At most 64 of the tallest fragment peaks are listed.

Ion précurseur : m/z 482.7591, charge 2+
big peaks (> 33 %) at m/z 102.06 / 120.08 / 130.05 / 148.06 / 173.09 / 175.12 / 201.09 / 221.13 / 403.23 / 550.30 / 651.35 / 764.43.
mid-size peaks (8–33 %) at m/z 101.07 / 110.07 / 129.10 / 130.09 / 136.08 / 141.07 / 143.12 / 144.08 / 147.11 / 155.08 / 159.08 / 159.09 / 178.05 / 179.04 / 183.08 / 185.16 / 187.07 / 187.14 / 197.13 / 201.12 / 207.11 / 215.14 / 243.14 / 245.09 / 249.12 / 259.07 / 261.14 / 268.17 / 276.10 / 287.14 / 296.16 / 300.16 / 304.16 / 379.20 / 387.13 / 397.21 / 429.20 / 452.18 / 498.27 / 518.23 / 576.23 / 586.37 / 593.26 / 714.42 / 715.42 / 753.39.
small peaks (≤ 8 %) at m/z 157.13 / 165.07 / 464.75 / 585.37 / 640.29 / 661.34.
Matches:
  EALTFVER	99%
Molecular formula: C43H69N11O14
Monoisotopic mass: 963.5025 Da
Share of listed intensity explained: 51%
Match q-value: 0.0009
Cleavage: one end was not made by the enzyme
Residues whose order the peaks leave open: E1-A2
Ion assignments: 102.06 [a(1)], 120.08 [immonium F], 173.09 [a(2)], 175.12 [y(1)], 183.08 [b(2)-H2O], 187.14 [internal LT-CO], 197.13 [internal LT-H2O], 201.09 [b(2)], 215.14 [internal LT], 221.13 [internal TF-CO], 249.12 [internal TF], 287.14 [y(2)-NH3], 296.16 [b(3)-H2O], 304.16 [y(2)], 397.21 [b(4)-H2O], 403.23 [y(3)], 550.30 [y(4)], 651.35 [y(5)], 764.43 [y(6)]

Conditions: Peptides were produced with trypsin as the protease. The peptide ions were fragmented by HCD; the mass spectrometer was Q Exactive.